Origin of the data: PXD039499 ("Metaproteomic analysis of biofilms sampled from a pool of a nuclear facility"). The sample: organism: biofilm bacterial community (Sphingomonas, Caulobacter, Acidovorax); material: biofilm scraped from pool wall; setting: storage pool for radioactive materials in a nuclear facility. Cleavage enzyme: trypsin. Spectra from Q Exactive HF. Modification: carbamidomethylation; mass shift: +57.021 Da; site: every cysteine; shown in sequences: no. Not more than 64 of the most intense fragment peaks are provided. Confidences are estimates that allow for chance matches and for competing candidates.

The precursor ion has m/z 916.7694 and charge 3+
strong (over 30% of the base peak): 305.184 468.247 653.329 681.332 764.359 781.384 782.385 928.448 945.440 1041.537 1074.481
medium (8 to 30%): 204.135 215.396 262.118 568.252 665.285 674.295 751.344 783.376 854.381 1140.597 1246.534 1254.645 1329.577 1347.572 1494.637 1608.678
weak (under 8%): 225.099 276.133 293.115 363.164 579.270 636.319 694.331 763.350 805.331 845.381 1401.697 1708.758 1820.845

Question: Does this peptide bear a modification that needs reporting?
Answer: No modification to report.

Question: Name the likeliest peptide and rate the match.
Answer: HSGTANLTYEGDTFNVLFQGQYTGK, probability 99%

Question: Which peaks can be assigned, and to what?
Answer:
928.448 y8
1041.537 y9
653.329 y6
782.385 b8
764.359 b8-H2O
681.332 b7
1074.481 b10
468.247 y4
945.440 b9
305.184 y3
781.384 y7
204.135 y2
1140.597 y10
854.381 b16++
1254.645 y11
1246.534 b12
1347.572 b13
1329.577 b13-H2O
1608.678 b15
665.285 b13-H2O++
568.252 b6
1494.637 b14
674.295 b13++
262.118 internal-FN
1401.697 y12
845.381 b16-H2O++
1820.845 b17
363.164 internal-TFN
225.099 b2
276.133 internal-FQ
579.270 y5-NH3
293.115 internal-YE

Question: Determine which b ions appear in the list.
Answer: b2, b6, b7, b8, b9, b10, b12, b13, b14, b15, b16 and b17.

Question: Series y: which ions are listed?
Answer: y2, y3, y4, y6, y7, y8, y9, y10, y11 and y12.

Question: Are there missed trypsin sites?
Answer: Zero.

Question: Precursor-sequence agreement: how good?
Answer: Error in ppm: +1.3 (calculated m/z 916.7682).